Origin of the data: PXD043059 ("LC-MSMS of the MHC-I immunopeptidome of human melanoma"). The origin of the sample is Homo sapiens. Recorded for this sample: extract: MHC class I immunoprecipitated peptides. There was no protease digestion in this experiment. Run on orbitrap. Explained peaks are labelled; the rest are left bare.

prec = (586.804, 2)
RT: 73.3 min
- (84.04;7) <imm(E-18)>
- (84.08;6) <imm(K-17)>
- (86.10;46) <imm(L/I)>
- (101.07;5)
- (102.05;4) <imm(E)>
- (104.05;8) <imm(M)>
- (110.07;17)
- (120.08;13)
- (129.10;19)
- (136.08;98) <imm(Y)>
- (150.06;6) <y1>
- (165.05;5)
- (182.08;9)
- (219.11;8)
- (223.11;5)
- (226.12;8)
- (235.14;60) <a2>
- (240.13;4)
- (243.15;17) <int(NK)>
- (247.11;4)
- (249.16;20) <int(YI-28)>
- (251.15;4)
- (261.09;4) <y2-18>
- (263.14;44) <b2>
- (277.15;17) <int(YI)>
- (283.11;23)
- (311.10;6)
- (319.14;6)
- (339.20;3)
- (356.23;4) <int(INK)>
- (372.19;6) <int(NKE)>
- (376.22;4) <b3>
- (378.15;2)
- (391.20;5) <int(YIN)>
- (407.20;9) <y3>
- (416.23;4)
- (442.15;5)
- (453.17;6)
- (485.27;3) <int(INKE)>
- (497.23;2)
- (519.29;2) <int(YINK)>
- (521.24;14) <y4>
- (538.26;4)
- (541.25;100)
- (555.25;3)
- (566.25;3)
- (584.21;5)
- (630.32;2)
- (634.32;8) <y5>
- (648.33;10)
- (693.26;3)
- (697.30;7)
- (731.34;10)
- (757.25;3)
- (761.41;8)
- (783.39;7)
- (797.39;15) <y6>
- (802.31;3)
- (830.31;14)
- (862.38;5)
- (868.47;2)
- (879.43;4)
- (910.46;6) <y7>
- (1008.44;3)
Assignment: VYIYINKEM
Assignment confidence: 0.99
Other candidates: none close
Mods: none; Molecular formula: C55H85N11O15S; Matched intensity: 54%; Bonds covered: 6 of 8; Source protein: Transmembrane protein 220 (TMEM220, Q6QAJ8); Location: 140-148; Protein's organism: Homo sapiens; Neutral mass: 1171.593 Da
Likely co-fragmented peptide: M[+15.9949]YMGEEHLF, charge 2, m/z 586.74; its peaks: 311.10 b2 | 416.23 y3 | 442.15 b3 | 731.34 y6 | 757.25 b6 | 862.38 y7